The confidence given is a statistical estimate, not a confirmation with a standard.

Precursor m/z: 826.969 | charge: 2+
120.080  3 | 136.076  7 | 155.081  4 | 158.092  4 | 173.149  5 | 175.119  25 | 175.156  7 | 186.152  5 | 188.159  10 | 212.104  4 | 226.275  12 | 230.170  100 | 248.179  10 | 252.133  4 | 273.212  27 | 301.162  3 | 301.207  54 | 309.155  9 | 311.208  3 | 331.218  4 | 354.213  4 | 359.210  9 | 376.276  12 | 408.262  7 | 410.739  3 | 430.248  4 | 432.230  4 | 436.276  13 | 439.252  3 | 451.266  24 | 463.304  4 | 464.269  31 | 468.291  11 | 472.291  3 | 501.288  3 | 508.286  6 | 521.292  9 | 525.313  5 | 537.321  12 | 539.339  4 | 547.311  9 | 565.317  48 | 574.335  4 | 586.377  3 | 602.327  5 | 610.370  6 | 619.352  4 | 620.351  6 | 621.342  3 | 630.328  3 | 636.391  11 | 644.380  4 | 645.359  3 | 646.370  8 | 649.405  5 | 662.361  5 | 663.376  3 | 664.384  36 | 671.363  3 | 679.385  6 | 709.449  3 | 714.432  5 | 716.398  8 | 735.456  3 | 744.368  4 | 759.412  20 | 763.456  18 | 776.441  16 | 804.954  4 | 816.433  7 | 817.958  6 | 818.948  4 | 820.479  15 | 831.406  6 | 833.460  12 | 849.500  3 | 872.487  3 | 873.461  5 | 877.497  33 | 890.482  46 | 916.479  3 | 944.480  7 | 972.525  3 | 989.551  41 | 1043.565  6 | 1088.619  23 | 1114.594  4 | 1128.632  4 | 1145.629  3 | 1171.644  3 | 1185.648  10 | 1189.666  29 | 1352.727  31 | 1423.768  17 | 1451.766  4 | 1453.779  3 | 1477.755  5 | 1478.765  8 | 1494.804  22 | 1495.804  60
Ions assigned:
136.076	immonium Y
155.081	internal GP
158.092	y1-NH3
175.119	y1
212.104	internal GGP
230.170	tag ion
252.133	internal GPP
273.212	a1
301.207	b1
309.155	internal GGPP
354.213	y3-NH3
436.276	a2
451.266	y4-NH3
464.269	b2
468.291	y4
508.286	y5-NH3
525.313	y5
537.321	a3
547.311	b3-H2O
565.317	b3
636.391	a4
646.370	b4-H2O
662.361	y7-NH3
664.384	b4
679.385	y7
735.456	a5
759.412	y8-NH3
763.456	b5
776.441	y8
816.433	y9-NH3
817.958	prec-H2O++
820.479	b6
833.460	y9
849.500	a7
873.461	y10-NH3
877.497	b7
890.482	y10
972.525	y11-NH3
989.551	y11
1088.619	y12
1128.632	b10
1185.648	b11
1189.666	y13
1352.727	y14
Candidate peptides:
#1 (tmt)-AYTVVGGPPGGPPVR: confident
Chemical formula: C73[13C]4H122N19[15N]O20
Monoisotopic mass: 1651.9249 Da
Backbone bonds with an ion: 11 of 14
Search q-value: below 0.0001
Measured neutral mass: 1651.923 Da
Order taken from the database: P9-G10, P12-V14

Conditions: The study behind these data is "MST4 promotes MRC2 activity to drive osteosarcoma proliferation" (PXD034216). The sample material stems from Homo sapiens. Experimental condition: strain: SaOS-2; material: osteosarcoma cells; tmt mix: MST4 overexpression and empty vector control, three replicates each. Proteins were digested with trypsin. How were the spectra acquired? On Orbitrap Fusion, using HCD.